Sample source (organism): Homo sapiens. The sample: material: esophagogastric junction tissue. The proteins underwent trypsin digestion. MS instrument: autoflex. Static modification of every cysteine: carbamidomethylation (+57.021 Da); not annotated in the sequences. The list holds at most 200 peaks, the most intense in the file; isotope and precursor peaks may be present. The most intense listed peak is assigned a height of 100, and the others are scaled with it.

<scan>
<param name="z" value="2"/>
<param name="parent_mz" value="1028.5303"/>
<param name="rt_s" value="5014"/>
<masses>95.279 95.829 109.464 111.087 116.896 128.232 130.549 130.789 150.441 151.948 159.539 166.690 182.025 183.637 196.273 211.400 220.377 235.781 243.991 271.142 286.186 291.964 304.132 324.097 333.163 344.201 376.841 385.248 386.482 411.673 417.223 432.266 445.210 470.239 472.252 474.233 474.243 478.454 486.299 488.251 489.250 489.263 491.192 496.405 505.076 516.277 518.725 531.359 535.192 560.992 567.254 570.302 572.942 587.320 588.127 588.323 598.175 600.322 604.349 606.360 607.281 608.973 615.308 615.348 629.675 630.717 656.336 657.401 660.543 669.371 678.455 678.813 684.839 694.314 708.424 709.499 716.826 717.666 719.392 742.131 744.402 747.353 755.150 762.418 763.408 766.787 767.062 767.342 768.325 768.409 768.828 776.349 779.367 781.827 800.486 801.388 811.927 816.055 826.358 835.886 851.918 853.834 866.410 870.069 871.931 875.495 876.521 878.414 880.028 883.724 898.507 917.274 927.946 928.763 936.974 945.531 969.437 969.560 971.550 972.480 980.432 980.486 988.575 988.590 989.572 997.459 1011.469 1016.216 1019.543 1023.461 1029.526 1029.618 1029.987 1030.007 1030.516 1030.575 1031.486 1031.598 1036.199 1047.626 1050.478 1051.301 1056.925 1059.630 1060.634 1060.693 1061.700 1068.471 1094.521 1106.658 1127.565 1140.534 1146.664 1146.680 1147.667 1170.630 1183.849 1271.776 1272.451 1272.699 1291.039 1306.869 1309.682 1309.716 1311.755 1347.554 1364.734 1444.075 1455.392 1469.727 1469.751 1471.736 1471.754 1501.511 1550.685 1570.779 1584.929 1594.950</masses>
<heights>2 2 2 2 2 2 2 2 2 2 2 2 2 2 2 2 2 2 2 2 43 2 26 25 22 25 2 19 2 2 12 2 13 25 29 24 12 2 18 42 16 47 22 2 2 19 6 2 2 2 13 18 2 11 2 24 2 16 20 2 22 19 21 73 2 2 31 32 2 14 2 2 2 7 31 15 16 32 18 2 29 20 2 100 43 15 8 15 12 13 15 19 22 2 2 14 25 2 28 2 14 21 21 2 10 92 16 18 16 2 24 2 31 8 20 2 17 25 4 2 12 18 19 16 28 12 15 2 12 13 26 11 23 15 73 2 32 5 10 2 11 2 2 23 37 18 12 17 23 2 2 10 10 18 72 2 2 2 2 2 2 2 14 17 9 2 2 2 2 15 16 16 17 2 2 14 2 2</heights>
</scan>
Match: ALMTAVCYSAIIFETPLR
Certainty: 99%
Monoisotopic mass: 2055.0533 Da
Matched intensity: 28%
Bond coverage: 12 of 17
Source protein: Eukaryotic translation initiation factor 4 gamma 1 (EIF4G1, Q04637)
Position in protein: 1481-1498
Organism: Homo sapiens
Order taken from the database: A1-T4, P16-R18
Ion assignments: 385.248 = y3, 486.299 = y4, 615.348 = y5, 762.418 = y6, 875.495 = y7, 988.590 = y8, 1059.630 = y9, 1146.664 = y10, 1309.716 = y11, 1469.751 = y12, 417.223 = b4, 488.251 = b5, 587.320 = b6, 747.353 = b7, 997.459 = b9, 1068.471 = b10, 1570.779 = b14, 744.402 = y6-H2O, 971.550 = y8-NH3, 811.927 = y14-NH3^2, 927.946 = y16-NH3^2, 470.239 = b5-H2O, 1050.478 = b10-H2O, 1019.543 = precursor-H2O^2, 304.132 = MTA internal, 489.250 = b5 isotope